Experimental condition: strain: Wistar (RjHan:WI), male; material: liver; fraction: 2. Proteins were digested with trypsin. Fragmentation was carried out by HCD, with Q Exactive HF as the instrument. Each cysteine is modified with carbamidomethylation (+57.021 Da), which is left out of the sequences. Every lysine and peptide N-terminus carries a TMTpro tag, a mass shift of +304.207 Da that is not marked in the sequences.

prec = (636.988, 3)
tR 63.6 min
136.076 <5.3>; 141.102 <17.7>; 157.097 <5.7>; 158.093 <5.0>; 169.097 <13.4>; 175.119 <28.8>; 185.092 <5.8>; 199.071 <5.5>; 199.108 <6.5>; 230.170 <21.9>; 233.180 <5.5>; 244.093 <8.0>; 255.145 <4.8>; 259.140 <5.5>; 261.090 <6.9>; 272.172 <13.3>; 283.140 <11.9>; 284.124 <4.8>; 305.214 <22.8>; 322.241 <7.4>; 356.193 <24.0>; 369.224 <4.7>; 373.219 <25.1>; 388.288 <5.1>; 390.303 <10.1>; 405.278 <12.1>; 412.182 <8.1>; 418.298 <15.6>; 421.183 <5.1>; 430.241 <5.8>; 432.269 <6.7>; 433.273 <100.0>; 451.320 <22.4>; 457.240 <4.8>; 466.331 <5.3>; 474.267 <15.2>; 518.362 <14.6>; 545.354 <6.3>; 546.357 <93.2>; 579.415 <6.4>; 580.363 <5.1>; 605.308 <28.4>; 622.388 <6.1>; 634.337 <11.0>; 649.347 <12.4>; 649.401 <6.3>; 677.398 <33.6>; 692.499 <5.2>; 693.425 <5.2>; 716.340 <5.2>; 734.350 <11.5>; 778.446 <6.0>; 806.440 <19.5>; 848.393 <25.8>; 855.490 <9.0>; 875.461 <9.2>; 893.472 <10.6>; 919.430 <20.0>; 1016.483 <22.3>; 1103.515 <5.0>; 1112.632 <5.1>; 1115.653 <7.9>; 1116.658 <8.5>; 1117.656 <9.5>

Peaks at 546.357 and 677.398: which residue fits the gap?
gap=131.041; residue=methionine (M); residue mass=131.040

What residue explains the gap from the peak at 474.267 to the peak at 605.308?
That is a gap of 131.041, so it matches methionine (M) (residue mass 131.040).

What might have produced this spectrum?
1. QLMESPANEMTPTR [confident]

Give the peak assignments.
PA-CO internal at 141.102, SP-CO internal at 157.097, y1-NH3 at 158.093, PA internal at 169.097, y1 at 175.119, SP internal at 185.092, TP internal at 199.108, NE internal at 244.093, y2-NH3 at 259.140, ME internal at 261.090, PAN internal at 283.140, intact tag at 305.214, y3-NH3 at 356.193, y3 at 373.219, a1 at 405.278, PANE internal at 412.182, b1 at 433.273, y4-NH3 at 457.240, y4 at 474.267, a2 at 518.362, b2 at 546.357, y5 at 605.308, a3 at 649.401, b3 at 677.398, y6-H2O at 716.340, y6 at 734.350, a4 at 778.446, b4 at 806.440, y7 at 848.393, b5-H2O at 875.461, b5 at 893.472, y8 at 919.430, y9 at 1016.483, y10 at 1103.515

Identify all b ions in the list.
b1, b2, b3, b4 and b5.